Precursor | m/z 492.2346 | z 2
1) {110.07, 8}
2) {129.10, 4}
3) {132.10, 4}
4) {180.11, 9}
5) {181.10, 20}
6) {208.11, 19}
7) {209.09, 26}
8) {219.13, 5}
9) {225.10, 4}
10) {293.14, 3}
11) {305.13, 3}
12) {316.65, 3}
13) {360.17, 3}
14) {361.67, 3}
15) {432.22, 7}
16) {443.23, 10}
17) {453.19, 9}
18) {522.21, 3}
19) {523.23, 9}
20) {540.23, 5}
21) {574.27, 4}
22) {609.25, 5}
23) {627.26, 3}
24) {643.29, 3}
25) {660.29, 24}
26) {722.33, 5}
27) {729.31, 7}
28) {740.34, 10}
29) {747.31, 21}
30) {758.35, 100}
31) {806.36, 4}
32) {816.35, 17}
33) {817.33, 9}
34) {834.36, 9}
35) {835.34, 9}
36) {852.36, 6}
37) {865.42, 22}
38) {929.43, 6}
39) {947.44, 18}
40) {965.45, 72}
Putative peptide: QPPSMHSSL - secure, 99%
Formula: C41H66N12O14S; Calculated monoisotopic mass: 982.4542 Da; Mass error: +0.4 ppm; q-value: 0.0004; Protein match: Disabled homolog 2 (DAB2, P98082); Residues: 607-615; Species: Homo sapiens; Residues whose order the peaks leave open: Q1-P2, P3-S4, H6-S7
Fragment assignments:
1) {110.07, 8} "imm H"
2) {129.10, 4} "?"
3) {132.10, 4} "y_1"
4) {180.11, 9} "?"
5) {181.10, 20} "?"
6) {208.11, 19} "b_2-H2O"
7) {209.09, 26} "b_2-NH3"
8) {219.13, 5} "y_2"
9) {225.10, 4} "internal-HS"
10) {293.14, 3} "?"
11) {305.13, 3} "?"
12) {316.65, 3} "?"
13) {360.17, 3} "?"
14) {361.67, 3} "?"
15) {432.22, 7} "?"
16) {443.23, 10} "y_4"
17) {453.19, 9} "internal-PSMH"
18) {522.21, 3} "?"
19) {523.23, 9} "b_5-H2O"
20) {540.23, 5} "internal-PSMHS"
21) {574.27, 4} "y_5"
22) {609.25, 5} "?"
23) {627.26, 3} "internal-PSMHSS"
24) {643.29, 3} "y_6-H2O"
25) {660.29, 24} "b_6-H2O"
26) {722.33, 5} "?"
27) {729.31, 7} "?"
28) {740.34, 10} "y_7-H2O"
29) {747.31, 21} "?"
30) {758.35, 100} "y_7"
31) {806.36, 4} "?"
32) {816.35, 17} "?"
33) {817.33, 9} "?"
34) {834.36, 9} "b_8-H2O"
35) {835.34, 9} "b_8-NH3"
36) {852.36, 6} "b_8"
37) {865.42, 22} "?"
38) {929.43, 6} "?"
39) {947.44, 18} "?"
40) {965.45, 72} "?"

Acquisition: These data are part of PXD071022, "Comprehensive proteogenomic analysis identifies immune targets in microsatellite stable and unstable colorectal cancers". The sample material stems from Homo sapiens. Recorded for this sample: material: primary tumor tissue (colon); clinical group: mucinous adenocarcinoma; extract: HLA class I peptides (W6/32 immunoprecipitation). The peptides under study were measured in the absence of a protease digestion step. What were the spectra measured on? Orbitrap Ascend.